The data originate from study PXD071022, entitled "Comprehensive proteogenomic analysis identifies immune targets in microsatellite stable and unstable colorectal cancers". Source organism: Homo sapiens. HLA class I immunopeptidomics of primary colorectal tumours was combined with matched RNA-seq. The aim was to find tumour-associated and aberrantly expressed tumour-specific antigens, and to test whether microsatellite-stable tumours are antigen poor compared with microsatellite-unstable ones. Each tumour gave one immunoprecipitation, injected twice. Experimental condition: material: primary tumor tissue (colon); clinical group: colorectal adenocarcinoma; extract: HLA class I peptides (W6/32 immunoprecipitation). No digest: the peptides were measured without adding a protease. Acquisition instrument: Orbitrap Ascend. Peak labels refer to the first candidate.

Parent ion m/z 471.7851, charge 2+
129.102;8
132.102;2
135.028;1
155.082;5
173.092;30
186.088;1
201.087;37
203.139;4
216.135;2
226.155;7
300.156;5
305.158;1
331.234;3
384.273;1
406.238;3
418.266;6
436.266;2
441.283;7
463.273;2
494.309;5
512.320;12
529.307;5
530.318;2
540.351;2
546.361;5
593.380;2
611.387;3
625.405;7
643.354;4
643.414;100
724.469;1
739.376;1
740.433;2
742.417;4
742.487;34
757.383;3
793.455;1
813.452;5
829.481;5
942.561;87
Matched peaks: y1+ (132.102), a2+ (173.092), b2+ (201.087), y2+ (203.139), KS internal (216.135), PK internal (226.155), b3+ (300.156), y3+ (331.234), b8++ (406.238), y4+ (418.266), y8++ (436.266), PKSK internal (441.283), p-NH3++ (463.273), PKSKA internal (512.320), y5+ (546.361), y6-H2O+ (625.405), y6+ (643.414), y7-H2O+ (724.469), b7+ (740.433), y7+ (742.487), b8-H2O+ (793.455), p+ (942.561)
Ranking:
* AEVPKSKAL	0.99
Calculated mass: 941.5546 Da; Bonds covered: 8 of 8; Stretches of unproven order: none